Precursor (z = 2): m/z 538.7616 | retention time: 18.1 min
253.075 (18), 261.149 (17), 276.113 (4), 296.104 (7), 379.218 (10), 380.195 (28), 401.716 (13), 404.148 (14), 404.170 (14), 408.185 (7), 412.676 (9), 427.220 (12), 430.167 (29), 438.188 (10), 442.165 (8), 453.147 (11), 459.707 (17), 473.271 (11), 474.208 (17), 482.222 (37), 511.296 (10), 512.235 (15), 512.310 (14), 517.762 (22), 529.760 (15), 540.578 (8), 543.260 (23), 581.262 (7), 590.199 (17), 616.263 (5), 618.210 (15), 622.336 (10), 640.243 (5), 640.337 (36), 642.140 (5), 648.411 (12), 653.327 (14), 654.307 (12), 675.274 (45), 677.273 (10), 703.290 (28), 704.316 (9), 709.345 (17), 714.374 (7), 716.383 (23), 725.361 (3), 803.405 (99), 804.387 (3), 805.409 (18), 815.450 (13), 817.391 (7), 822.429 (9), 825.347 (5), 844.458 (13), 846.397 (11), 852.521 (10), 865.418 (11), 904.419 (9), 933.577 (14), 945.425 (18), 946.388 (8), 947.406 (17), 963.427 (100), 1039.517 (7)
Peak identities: y5 at 511.296, y6 at 640.337, y7 at 803.405, y8 at 963.427, y8²⁺ at 482.222, b5 at 703.290, y6-H2O at 622.336, y8-H2O at 945.425, precursor-H2O²⁺ at 529.760, int. C(+57.02)YEH at 590.199
Top candidate: IC(+57.02)YEHIGGK
Conf.: 99%
Modified residues: carbamidomethylation on C2
Formula: C47H73N13O14S
Calculated monoisotopic mass: 1075.5121 Da
Precursor mass error: -3.2 ppm
Backbone bonds with an ion: 5 of 8
Protein's organism: Flavobacterium johnsoniae
Neutral mass: 1075.509 Da

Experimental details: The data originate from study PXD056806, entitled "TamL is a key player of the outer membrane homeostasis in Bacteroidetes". Organism of origin: Flavobacterium johnsoniae. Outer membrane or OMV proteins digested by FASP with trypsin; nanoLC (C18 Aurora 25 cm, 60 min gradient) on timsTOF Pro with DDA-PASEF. The sample: medium: CYE medium. Digestion: trypsin. Mass spectrometer used: timsTOF Pro.